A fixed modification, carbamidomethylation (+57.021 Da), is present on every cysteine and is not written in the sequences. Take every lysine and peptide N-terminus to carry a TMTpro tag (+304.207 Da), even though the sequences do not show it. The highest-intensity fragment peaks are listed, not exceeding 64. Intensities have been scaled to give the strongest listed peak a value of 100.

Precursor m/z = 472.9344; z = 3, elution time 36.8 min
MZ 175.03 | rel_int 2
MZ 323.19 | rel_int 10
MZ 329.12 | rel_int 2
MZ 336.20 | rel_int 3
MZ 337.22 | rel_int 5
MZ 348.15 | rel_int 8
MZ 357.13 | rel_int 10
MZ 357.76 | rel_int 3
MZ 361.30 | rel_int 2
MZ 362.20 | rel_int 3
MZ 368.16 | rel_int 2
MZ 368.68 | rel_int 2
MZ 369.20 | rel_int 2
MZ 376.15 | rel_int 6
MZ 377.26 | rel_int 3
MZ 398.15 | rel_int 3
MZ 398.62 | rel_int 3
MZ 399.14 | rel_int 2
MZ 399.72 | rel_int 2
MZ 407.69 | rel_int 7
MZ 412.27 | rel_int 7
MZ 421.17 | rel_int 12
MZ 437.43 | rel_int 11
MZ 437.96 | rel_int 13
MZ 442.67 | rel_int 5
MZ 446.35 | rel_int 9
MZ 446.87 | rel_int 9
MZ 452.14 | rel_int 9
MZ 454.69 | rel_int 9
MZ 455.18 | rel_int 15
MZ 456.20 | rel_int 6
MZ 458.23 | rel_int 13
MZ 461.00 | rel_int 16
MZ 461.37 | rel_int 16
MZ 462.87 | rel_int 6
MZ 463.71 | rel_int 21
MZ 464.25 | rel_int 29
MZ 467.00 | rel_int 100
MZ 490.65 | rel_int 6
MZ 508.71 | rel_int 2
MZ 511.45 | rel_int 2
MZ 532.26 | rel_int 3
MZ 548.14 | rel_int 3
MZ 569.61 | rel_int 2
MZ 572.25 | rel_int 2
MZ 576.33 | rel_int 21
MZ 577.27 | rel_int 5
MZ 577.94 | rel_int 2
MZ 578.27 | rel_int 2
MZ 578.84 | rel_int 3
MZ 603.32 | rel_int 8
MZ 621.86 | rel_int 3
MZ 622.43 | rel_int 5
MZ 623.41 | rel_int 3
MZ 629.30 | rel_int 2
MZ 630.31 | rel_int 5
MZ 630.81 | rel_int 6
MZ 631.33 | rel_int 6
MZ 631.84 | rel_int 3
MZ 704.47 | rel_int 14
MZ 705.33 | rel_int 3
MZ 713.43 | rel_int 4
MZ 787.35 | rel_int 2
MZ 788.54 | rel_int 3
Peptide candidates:
#1 GLGATHTVNSR - firm, 99%
Modifications: only the fixed ones; Elemental formula: C53[13C]7H102N18[15N]2O19; Monoisotopic mass: 1415.7806 Da; Backbone bonds with an ion: 7 of 10; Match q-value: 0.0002; Protein match: Formaldehyde dehydrogenase MscR, NAD/mycothiol-dependent / S-nitrosomycothiol reductase MscR (KY5_7790, A0A291QMM6); Position in protein: 222-232; Order not fixed by the main ion series: L2-G3, T7-V8, N9-S10
Ions assigned: 175.03 y1; 357.13 y6++; 362.20 b1; 376.15 y3; 407.69 y7++; 421.17 b6++; 458.23 y4-NH3; 467.00 precursor-H2O+++; 532.26 b3; 576.33 y5; 577.27 y5 iso1; 603.32 b4; 621.86 b10++; 704.47 b5; 705.33 b5 iso1; 713.43 y6

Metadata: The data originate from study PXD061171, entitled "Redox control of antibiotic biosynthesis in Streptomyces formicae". Species: Streptomyces formicae. Enzymatic digestion was performed using trypsin. Peptides were fragmented with CID and the spectra were recorded on Orbitrap Eclipse. Low-resolution MS/MS; allow 0.5 m/z on fragment masses.